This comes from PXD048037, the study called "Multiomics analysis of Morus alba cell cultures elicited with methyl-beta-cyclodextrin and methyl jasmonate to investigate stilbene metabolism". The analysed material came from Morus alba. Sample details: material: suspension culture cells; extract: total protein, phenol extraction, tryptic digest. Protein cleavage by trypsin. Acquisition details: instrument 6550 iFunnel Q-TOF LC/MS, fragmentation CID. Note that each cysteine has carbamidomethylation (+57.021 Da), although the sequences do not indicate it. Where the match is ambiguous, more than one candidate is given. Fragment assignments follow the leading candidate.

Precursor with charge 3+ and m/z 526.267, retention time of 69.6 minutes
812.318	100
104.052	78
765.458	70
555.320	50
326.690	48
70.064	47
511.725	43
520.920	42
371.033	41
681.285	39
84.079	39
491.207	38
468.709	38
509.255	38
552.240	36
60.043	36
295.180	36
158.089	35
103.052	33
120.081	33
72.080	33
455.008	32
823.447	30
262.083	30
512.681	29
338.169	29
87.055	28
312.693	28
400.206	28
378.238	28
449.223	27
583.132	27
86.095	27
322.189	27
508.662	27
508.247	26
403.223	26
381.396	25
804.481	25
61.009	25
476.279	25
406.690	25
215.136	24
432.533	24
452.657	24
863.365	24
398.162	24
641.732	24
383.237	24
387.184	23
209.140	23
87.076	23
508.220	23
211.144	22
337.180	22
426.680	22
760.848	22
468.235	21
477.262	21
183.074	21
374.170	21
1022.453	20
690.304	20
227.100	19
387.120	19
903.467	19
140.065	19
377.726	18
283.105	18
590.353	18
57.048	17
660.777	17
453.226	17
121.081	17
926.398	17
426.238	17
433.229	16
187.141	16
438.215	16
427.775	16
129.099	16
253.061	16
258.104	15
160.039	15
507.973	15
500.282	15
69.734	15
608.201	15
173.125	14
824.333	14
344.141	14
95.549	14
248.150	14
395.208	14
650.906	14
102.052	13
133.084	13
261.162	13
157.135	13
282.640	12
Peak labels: 322.19: y2, 552.24: y4, 681.29: y5, 812.32: y6, 1022.45: y8, 511.73: y8^2, 555.32: b5, 326.69: b6^2, 765.46: b7, 383.24: b7^2, 158.09: y1-17, 374.17: internal LME, 70.06: imm(P), 86.10: imm(L/I), 104.05: imm(M), 120.08: imm(F)
First choice: LRDGLPLMEDDFR
Match confidence: 0.99
Runners-up: nothing close
Modified residues: none
Molecular formula: C68H109N19O22S
Backbone bonds with an ion: 6 of 12
From protein: UDP-glucuronate decarboxylase (L484_026338, W9R8F1)
Residues: 325-337
Measured neutral mass: 1575.779 Da
Order taken from the database: L1-L5, F12-R13